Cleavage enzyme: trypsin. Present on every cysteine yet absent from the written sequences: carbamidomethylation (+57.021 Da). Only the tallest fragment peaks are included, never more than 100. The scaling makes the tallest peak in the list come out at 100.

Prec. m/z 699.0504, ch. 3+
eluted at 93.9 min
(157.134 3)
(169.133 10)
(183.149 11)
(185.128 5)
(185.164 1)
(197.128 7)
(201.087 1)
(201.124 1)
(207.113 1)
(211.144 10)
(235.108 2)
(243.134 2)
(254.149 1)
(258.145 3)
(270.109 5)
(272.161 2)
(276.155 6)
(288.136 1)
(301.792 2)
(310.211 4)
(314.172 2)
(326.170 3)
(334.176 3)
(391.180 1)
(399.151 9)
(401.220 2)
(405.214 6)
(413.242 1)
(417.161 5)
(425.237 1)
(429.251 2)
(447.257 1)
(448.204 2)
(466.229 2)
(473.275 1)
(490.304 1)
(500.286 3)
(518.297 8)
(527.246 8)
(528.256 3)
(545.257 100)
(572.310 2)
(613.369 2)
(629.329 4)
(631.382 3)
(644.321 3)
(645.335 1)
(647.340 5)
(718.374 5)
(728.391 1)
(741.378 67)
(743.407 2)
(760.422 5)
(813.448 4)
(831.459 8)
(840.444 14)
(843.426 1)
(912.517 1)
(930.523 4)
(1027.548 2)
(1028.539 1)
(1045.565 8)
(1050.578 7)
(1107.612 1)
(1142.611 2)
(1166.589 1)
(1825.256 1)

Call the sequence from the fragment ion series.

Precursor m/z 699.0504 at 3+ works out to 2094.129 Da neutral mass.

Series: y; read from: C-terminus; start: water plus a proton (19.018):
y2 276.155: +257.137 = perhaps E + K, or R + T (order unknown)
y3 391.180: +115.025 = D
y4 448.204: +57.024 = G
y5 545.257: +97.053 = P
y6 644.321: +99.064 = V
y7 741.378: +97.057 = P
y8 840.444: +99.066 = V
y10 1050.578: +210.134 = perhaps L/I + P (order unknown)
Final y -> MH+: 1044.56 = an unread stretch

From the N-terminus, the b series, with one proton (1.007) as its origin:
b2 185.128: +184.121 = perhaps A + L/I (order unknown)
b3 272.161: +87.033 = S
b5 518.297: +246.136 = perhaps F + V (order unknown)
b6 631.382: +113.085 = L/I
b7 760.422: +129.040 = E
b8 831.459: +71.037 = A
b9 930.523: +99.064 = V
b10 1045.565: +115.042 = D
b11 1142.611: +97.046 = P

The complement of y 840.444 lies 113.09 from b 1142.611: L/I

Putting the steps together: <gap 184.121>S<gap 246.136>LEAVDPLVPVPGD<gap 257.137>. This is not a full sequence. L stands for leucine or isoleucine, which have the same mass.

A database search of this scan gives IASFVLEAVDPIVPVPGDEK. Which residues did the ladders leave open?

IA accounts for the 184.121 gap (calc. 184.121).
FV accounts for the 246.136 gap (calc. 246.137).
EK accounts for the 257.137 gap (calc. 257.138).
Its calculated mass is 2094.125 Da, and the precursor gives 2094.129.

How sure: confident
Assigned peaks: 545.257 -> y5, 741.378 -> y7, 840.444 -> y8, 183.149 -> internal PI-CO, 211.144 -> internal PI, 169.133 -> internal VP-CO, 399.151 -> internal PGDE, 518.297 -> b5, 831.459 -> b8, 527.246 -> y5-H2O, 1045.565 -> b10, 1050.578 -> y10, 197.128 -> internal VP, 276.155 -> y2, 405.214 -> internal ASFV, 270.109 -> internal PGD, 760.422 -> b7, 185.128 -> b2, 930.523 -> b9, 813.448 -> b8-H2O, 310.211 -> internal PIV, 500.286 -> b5-H2O, 258.145 -> y2-H2O, 644.321 -> y6, 326.170 -> internal DPI, 157.134 -> a2, 334.176 -> internal SFV, 631.382 -> b6, 466.229 -> internal PVPGD, 243.134 -> internal LE, 314.172 -> internal LEA, 272.161 -> b3, 235.108 -> internal SF, 448.204 -> y4, 401.220 -> b4-H2O, 1142.611 -> b11, 1027.548 -> b10-H2O, 613.369 -> b6-H2O, 490.304 -> a5, 425.237 -> internal VDPI, 391.180 -> y3, 207.113 -> internal SF-CO, 413.242 -> internal VLEA, 254.149 -> b3-H2O, 201.087 -> internal EA, 912.517 -> b9-H2O, 447.257 -> internal SFVL